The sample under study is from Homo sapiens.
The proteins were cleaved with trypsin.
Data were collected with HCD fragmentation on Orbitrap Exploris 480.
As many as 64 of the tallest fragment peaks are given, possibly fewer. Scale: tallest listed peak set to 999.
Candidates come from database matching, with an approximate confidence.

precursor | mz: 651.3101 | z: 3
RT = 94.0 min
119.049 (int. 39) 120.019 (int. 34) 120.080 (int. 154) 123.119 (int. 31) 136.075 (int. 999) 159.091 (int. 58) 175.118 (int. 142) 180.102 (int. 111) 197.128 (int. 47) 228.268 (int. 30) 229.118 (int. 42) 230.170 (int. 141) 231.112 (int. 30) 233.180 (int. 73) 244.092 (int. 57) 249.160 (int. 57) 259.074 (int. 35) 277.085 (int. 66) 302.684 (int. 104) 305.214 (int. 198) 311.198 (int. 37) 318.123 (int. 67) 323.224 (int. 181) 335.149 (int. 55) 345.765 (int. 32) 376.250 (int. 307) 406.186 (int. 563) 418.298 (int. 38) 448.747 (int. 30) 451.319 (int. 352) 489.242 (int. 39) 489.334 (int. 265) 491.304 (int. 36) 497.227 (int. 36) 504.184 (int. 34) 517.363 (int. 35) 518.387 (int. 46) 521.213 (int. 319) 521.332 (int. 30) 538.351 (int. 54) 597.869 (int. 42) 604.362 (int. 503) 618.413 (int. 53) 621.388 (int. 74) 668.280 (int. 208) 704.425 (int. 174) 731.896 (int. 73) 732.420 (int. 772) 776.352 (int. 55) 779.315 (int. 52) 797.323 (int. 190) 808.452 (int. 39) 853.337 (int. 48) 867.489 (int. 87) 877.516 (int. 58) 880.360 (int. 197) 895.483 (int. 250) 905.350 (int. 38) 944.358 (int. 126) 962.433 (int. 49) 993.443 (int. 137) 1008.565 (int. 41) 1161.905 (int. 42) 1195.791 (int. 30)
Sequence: (+304.21)-ALDQYLM(+15.99)EFN(+0.98)AC(+57.02)R
Posterior probability: 99%
Modifications: a TMTpro tag on the N-terminus, oxidation on M7, deamidation on N10 and carbamidomethylation on C12 | Share of listed intensity explained: 72% | Bonds covered: 12 of 12 | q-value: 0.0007 | Taxon: Homo sapiens | Neutral mass: 1950.908 Da | Stretches of unproven order: none
Fragment matches: {"120.08": "imm F", "136.08": "imm Y", "175.12": "y1", "229.12": "int LD", "244.09": "int DQ", "259.07": "int M(+15.99)E-H2O", "277.09": "int M(+15.99)E", "305.21": "whole tag", "318.12": "y2-NH3", "335.15": "y2", "376.25": "b1", "406.19": "y3", "489.33": "b2", "504.18": "y4-NH3", "521.21": "y4", "604.36": "b3", "668.28": "y5", "704.43": "a4", "732.42": "b4", "779.32": "y6-H2O", "797.32": "y6", "867.49": "a5", "880.36": "y7-CH4SO", "895.48": "b5", "944.36": "y7", "993.44": "y8-CH4SO", "1008.57": "b6"}